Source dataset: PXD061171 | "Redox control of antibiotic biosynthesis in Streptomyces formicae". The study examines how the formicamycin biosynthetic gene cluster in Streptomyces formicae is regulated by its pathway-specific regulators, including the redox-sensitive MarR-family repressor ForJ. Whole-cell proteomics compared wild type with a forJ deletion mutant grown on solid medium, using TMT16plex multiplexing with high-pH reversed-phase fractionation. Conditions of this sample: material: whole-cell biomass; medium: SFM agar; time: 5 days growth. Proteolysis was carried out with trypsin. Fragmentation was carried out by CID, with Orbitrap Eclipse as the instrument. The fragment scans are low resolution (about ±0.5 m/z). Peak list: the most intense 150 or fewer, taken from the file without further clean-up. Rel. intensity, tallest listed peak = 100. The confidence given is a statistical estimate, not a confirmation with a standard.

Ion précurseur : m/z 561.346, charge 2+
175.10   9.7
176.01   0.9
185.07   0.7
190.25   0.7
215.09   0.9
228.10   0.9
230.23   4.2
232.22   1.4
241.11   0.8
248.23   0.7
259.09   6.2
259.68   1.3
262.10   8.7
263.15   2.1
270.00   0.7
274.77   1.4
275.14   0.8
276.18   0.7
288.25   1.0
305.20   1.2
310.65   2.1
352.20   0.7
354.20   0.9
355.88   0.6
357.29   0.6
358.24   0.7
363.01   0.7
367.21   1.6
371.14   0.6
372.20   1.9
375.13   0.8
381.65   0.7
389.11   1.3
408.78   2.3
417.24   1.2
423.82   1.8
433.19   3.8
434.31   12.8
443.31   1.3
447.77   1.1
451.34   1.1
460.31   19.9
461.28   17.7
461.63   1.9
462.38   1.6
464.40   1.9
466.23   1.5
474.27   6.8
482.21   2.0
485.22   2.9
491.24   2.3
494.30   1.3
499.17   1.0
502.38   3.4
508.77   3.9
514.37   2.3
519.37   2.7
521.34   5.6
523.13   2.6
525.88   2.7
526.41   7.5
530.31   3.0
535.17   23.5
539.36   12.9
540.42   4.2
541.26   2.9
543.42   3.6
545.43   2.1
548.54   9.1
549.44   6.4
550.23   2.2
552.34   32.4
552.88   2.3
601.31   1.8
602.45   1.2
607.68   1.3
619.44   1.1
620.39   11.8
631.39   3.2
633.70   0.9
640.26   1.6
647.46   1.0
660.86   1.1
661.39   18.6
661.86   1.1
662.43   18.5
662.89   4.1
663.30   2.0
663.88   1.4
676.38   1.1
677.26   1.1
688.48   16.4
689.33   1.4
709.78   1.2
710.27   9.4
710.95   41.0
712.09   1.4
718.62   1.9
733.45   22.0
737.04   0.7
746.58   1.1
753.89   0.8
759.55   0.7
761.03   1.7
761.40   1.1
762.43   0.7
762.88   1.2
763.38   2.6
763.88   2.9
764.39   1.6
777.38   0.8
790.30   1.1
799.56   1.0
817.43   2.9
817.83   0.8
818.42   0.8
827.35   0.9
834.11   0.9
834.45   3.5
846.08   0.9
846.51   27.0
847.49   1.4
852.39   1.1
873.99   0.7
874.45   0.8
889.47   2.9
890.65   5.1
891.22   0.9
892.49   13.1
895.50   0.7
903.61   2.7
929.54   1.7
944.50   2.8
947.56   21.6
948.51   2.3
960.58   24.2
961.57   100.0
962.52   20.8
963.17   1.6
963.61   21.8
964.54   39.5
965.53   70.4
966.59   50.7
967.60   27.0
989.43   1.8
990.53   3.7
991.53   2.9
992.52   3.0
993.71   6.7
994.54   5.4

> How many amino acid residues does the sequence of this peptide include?
The peptide is 7 residues long.

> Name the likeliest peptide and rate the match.
(+304.21)-ESVLITR
Reliability: 99%

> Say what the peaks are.
y1	175.10
y2-NH3	259.09
b1	434.31
y4-NH3	485.22
y4	502.38
b2	521.34
precursor-H2O(2+)	552.34
b3	620.39
y6	688.48
y6+i	689.33
b4	733.45
b5	846.51
b5+i	847.49
b6	947.56
b6+i	948.51

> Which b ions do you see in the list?
b1, b2, b3, b4, b5 and b6.